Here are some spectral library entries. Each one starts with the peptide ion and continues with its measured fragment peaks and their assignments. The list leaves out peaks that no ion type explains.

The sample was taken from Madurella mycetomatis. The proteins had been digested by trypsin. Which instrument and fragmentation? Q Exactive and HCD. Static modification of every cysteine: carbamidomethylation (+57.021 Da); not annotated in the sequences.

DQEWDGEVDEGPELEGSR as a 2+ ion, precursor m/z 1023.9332
158.091:59 [y1-NH3]; 159.092:184 [W immonium]; 175.119:170 [y1]; 216.097:65 [a2]; 226.082:92 [b2-H2O]; 227.065:260 [b2-NH3]; 244.092:872 [b2]; 262.151:92 [y2]
319.172:468 [y3]; 356.106:194 [b3-NH3]; 373.136:444 [b3]; 448.216:209 [y4]; 488.175:83 [int(EWDG)]; 561.299:330 [y5]; 787.396:271 [y7]; 844.416:999 [y8]
955.439:187 [y9-H2O]; 973.460:861 [y9]; 1088.484:844 [y10]; 1187.561:647 [y11]; 1373.614:736 [y13]; 1674.716:212 [y15]
Confidence: 0.99

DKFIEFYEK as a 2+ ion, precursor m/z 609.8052
147.113:667 [y1]; 226.119:999 [b2-H2O]; 227.102:211 [b2-NH3]; 244.129:476 [b2]; 258.142:590 [y2-H2O]; 276.156:441 [y2]; 373.188:431 [b3-H2O]; 390.203:759 [int(FIE)]
391.200:635 [b3]; 439.219:897 [y3]; 440.180:191 [int(EFY)]; 586.289:703 [y4]; 715.331:449 [y5]; 828.413:541 [y6]; 975.475:583 [y7]
Confidence: 0.99

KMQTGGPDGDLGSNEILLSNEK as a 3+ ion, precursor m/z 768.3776
147.113:127 [y1]; 199.181:129 [int(IL-CO)]; 201.124:159 [int(LS)]; 202.082:266 [int(SN)]; 213.087:222 [int(PD)]; 216.098:109 [int(TGG)]; 227.174:124 [int(IL)]; 244.092:315 [int(NE)]
258.145:384 [y2-H2O]; 260.104:139 [int(MQ)]; 270.109:221 [int(GPD)]; 276.156:170 [y2]; 286.140:110 [int(GDL)]; 313.114:120 [int(SNE-H2O)]; 331.125:266 [int(SNE)]; 357.176:116 [int(NEI)]
373.171:131 [y3-NH3]; 385.134:274 [int(PDGD)]; 388.198:155 [b3]; 390.200:303 [y3]; 444.210:166 [int(SNEI)]; 459.222:135 [y4-H2O]; 460.206:180 [y4-NH3]; 477.230:999 [y4]
489.244:132 [b4]; 590.315:693 [y5]; 603.295:189 [b6]; 703.397:778 [y6]; 815.372:201 [b8]; 816.489:327 [y7]; 945.526:132 [y8]; 969.410:122 [b10-H2O]
987.417:891 [b10]; 1100.503:151 [b11]; 1203.623:203 [y11]
Confidence: 0.99